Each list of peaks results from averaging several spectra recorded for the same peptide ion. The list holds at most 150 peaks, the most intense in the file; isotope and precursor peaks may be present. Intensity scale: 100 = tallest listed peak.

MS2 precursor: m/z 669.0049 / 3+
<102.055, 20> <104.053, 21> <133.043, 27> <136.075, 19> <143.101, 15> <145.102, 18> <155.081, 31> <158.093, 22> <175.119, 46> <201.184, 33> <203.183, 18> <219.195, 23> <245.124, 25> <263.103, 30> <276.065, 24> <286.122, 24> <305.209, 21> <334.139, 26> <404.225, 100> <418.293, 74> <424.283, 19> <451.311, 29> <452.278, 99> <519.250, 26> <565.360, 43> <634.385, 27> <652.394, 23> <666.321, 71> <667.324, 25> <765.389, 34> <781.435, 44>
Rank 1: [+304.2054]-FLSEAC[+57.0215]DLVFDAASR (0.99)
Modified residues: an iTRAQ 8-plex tag on the N-terminus and carbamidomethylation on C6; Calculated monoisotopic mass: 2003.9929 Da; Cleavages seen: 9 of 14; Organism: Arabidopsis thaliana
Annotation: 102.055 (immonium E); 133.043 (immonium C(cam)); 158.093 (y1-NH3); 175.119 (y1); 245.124 (y2-NH3); 263.103 (internal FD); 276.065 (internal C[+57.0215]D); 305.209 (tag ion); 334.139 (internal FDA); 404.225 (y4); 424.283 (a1); 452.278 (b1); 519.250 (y5); 565.360 (b2); 634.385 (b3-H2O); 652.394 (b3); 666.321 (y6); 667.324 (y6 isotope); 765.389 (y7); 781.435 (b4)

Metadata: Sample: Arabidopsis thaliana. Ions fragmented via HCD.